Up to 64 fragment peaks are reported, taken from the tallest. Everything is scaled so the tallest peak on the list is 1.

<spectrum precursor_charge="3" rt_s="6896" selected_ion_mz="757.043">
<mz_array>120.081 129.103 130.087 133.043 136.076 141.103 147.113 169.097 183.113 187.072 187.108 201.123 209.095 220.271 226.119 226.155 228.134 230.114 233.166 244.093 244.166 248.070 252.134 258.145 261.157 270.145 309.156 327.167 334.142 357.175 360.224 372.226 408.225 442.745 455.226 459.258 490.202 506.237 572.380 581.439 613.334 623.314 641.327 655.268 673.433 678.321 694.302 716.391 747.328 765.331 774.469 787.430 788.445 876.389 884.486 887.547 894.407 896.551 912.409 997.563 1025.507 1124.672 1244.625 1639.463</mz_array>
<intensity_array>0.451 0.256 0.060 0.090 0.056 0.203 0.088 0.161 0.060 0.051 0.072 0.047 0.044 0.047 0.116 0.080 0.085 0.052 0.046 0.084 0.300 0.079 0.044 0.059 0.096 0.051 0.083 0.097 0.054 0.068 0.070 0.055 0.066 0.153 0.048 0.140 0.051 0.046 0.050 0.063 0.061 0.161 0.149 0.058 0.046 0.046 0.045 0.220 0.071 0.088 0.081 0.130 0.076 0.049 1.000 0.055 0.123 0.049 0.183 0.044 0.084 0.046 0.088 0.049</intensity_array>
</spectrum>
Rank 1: SGISSFDAFISC[+57.0215]LPAGTVSGAPK, probability 0.99
PTMs: carbamidomethylation on C12
Molecular formula: C100H157N25O33S
Monoisotopic mass: 2268.1096 Da
Share of listed intensity explained: 70%
Cleavages seen: 13 of 22
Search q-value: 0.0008
Observed mass: 2268.107 Da
Peak assignments: y1 (147.113), y2 (244.166), y4 (372.226), y5 (459.258), y8 (716.391), y9 (787.430), y10 (884.486), y10^2 (442.745), y11 (997.563), y13 (1244.625), b3 (258.145), b7 (694.302), b8 (765.331), b9 (912.409), b10 (1025.507), y1-18 (129.103), y1-17 (130.087), y2-18 (226.155), b4-18 (327.167), b8-18 (747.328), b9-18 (894.407), internal PA-28 (141.103), internal PA (169.097), internal IS-18 (183.113), internal DA (187.072), internal VS (187.108), internal IS (201.123), internal PAG (226.119), internal AGT (230.114), internal SC[+57.0215] (248.070), internal FDA (334.142), immonium F (120.081), immonium C(cam) (133.043)

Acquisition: Cell pellets lysed by bead beating in TEAB/NaDOC/B-PER, TCA precipitation, reduction, alkylation, trypsin digestion, HLB SPE; nanoLC C18 (EASY-nLC 1200) with Q Exactive Plus Orbitrap, DDA top 10, label-free quantification. Digest: trypsin. Fragment ions were generated by HCD.